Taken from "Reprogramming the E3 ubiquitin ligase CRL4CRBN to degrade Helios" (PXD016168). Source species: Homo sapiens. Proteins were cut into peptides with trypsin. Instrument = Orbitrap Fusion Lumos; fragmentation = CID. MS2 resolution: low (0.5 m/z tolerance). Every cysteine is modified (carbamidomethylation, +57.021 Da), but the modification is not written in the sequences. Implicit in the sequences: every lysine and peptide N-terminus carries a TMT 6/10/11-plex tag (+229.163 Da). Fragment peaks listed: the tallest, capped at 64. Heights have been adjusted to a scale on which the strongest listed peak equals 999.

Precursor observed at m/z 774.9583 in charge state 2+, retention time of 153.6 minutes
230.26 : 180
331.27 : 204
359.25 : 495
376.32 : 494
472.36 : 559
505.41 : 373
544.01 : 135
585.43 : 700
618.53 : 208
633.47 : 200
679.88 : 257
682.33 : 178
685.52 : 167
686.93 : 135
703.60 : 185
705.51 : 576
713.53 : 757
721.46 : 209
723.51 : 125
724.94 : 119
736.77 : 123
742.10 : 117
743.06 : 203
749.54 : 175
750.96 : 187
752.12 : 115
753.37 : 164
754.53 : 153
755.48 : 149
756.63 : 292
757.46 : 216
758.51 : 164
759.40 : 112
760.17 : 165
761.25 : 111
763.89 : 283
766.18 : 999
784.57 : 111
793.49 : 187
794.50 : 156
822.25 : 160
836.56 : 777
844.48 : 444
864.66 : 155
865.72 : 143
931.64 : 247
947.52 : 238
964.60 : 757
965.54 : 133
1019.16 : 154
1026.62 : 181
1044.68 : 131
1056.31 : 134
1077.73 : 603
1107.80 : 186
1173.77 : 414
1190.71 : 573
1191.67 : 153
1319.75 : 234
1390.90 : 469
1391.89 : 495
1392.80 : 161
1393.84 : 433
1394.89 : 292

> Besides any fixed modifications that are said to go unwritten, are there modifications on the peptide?
No modification to report.

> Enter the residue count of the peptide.
Number of residues: 9.

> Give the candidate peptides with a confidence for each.
ELLQMSLEK
P(correct): 99%
Also possible: n/a

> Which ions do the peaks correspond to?
a1 at 331.27 | b1 at 359.25 | y1 at 376.32 | b2 at 472.36 | y2 at 505.41 | b3 at 585.43 | y3 at 618.53 | a4 at 685.52 | y4 at 705.51 | b4 at 713.53 | precursor-H2O²⁺ at 766.18 | y5 at 836.56 | b5 at 844.48 | b6 at 931.64 | y6-NH3 at 947.52 | y6 at 964.60 | y6+i at 965.54 | b7-H2O at 1026.62 | b7 at 1044.68 | y7 at 1077.73 | b8 at 1173.77 | y8 at 1190.71 | y8+i at 1191.67

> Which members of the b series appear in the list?
b1, b2, b3, b4, b5, b6, b7 and b8.